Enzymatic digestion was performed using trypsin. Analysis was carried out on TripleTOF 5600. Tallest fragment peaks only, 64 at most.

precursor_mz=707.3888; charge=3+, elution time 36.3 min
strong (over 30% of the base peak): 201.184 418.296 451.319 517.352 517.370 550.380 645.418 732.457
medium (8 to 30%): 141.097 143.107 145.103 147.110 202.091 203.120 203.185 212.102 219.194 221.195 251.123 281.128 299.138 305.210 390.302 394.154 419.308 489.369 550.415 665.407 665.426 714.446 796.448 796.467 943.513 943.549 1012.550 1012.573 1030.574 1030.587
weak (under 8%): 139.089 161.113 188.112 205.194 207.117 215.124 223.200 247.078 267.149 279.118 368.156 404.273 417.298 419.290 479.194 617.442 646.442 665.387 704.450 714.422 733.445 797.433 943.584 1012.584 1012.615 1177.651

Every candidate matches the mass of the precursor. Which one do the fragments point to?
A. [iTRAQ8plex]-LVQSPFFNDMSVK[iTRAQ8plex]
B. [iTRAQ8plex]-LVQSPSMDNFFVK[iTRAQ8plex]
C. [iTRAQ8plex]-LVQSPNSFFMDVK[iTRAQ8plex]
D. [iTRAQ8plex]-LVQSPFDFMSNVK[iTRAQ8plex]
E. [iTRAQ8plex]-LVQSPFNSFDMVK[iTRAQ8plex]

Option C: [iTRAQ8plex]-LVQSPNSFFMDVK[iTRAQ8plex]. Ion types: b and y; matched: 6 for A, 6 for B, 12 for C, 6 for D and 10 for E.

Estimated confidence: very strong
Annotation: y1 451.319, y2 550.380, y3 665.407, y4 796.448, y5 943.513, b1 418.296, b2 517.370, b3 645.418, b4 732.457, b6 943.549, b7 1030.587, b8 1177.651, b4-H2O 714.446, b7-H2O 1012.573, a1 390.302, a2 489.369, PN internal 212.102, FM internal 279.118, cleaved tag 305.210